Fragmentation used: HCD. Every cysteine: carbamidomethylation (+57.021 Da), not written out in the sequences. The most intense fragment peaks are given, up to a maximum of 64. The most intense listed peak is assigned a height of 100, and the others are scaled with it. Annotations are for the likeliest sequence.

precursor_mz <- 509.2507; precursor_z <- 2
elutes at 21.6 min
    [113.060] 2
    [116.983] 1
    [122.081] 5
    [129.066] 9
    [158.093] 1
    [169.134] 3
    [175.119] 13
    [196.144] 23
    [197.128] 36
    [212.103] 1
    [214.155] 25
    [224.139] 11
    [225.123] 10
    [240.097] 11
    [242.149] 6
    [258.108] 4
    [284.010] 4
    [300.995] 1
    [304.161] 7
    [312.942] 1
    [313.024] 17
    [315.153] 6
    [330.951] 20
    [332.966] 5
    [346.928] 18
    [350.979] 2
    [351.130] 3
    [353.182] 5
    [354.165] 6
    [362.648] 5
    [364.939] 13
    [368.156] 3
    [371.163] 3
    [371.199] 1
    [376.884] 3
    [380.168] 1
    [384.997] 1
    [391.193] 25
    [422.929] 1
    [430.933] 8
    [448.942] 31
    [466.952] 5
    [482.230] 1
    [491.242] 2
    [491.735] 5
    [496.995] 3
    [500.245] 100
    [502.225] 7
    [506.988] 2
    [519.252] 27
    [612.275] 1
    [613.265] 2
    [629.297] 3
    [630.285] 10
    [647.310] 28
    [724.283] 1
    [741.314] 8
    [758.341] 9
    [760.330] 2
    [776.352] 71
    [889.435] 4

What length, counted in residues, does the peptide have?
8 residues in total.

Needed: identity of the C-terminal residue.
R, arginine.

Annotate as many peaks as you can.
158.093: y1-NH3, 175.119: y1, 214.155: a2, 224.139: b2-H2O, 225.123: b2-NH3, 240.097: internal EQ-H2O, 242.149: b2, 258.108: internal EQ, 304.161: y2, 315.153: y5-H2O++, 353.182: b3-H2O, 354.165: b3-NH3, 380.168: y6-NH3++, 391.193: y3, 500.245: precursor-H2O++, 502.225: y4-NH3, 519.252: y4, 629.297: y5-H2O, 630.285: y5-NH3, 647.310: y5, 758.341: y6-H2O, 776.352: y6, 889.435: y7

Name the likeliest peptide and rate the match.
QIEQQSER
How sure: 99%

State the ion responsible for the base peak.
Peak m/z 500.245 -> precursor-H2O++: the whole peptide after loss of water.

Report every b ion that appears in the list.
b2.